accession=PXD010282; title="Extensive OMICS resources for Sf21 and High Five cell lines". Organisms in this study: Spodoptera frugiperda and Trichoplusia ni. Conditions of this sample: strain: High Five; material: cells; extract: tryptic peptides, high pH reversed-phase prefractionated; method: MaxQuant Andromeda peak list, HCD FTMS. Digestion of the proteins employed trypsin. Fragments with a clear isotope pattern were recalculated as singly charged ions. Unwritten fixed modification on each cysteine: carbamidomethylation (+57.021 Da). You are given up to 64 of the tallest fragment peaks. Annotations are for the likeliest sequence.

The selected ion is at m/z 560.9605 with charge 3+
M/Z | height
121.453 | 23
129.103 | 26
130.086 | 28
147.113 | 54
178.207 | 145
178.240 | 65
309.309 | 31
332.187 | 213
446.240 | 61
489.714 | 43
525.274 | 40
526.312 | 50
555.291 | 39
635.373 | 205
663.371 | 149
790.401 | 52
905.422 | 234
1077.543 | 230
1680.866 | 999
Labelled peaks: {"y1-H2O": 129.103, "y1-NH3": 130.086, "y1": 147.113, "b5^2+": 332.187, "b7^2+": 446.240, "b4": 526.312, "parent-NH3^3+": 555.291, "a5": 635.373, "b5": 663.371, "y7": 790.401, "y8": 905.422, "b9": 1077.543, "parent": 1680.866}
Interpretation: LRQQHLDGELQSEK (prob. 90%)
Cleavages seen: 6 of 13
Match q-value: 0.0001
Protein: Cell division cycle 5-like protein (LOC113500681, A0A7E5WA39)
Species: Trichoplusia ni
Stretches of unproven order: L1-Q4, G8-E9, L10-E13